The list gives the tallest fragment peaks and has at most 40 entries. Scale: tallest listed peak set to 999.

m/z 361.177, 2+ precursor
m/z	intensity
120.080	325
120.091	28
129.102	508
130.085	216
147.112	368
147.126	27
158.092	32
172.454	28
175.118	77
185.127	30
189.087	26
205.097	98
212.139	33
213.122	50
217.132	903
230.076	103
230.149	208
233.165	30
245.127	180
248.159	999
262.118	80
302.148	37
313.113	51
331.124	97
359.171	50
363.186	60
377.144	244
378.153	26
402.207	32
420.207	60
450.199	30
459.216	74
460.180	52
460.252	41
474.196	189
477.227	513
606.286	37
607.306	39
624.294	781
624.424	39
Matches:
  PFGGDTK [near certain]
Chemical formula: C32H48N8O11 | Monoisotopic mass: 720.3443 Da | Explained intensity: 90% | Source protein: Transforming acidic coiled-coil-containing protein 3 (TACC3, Q9Y6A5) | Protein's organism: Homo sapiens | Observed mass: 720.339 Da | Residues whose order the peaks leave open: none
Peak assignments: y1 at 147.112; y2 at 248.159; y3 at 363.186; y4 at 420.207; y5 at 477.227; y6 at 624.294; b2 at 245.127; b3 at 302.148; b4 at 359.171; b5 at 474.196; y1-H2O at 129.102; y1-NH3 at 130.085; y2-H2O at 230.149; y5-H2O at 459.216; y6-H2O at 606.286; a2 at 217.132; internal FG at 205.097; internal GGD at 230.076; internal FGG at 262.118; internal GGDT at 331.124; internal FGGD at 377.144; Imm-F at 120.080

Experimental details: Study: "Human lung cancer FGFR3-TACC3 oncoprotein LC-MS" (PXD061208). Taxonomy: Homo sapiens. Conditions of this sample: strain: A549; material: cell lysate immunoprecipitate; extract: anti-FLAG immunoprecipitation. Digested with trypsin. Instrument used: Orbitrap Exploris 480. Fragmentation used: HCD.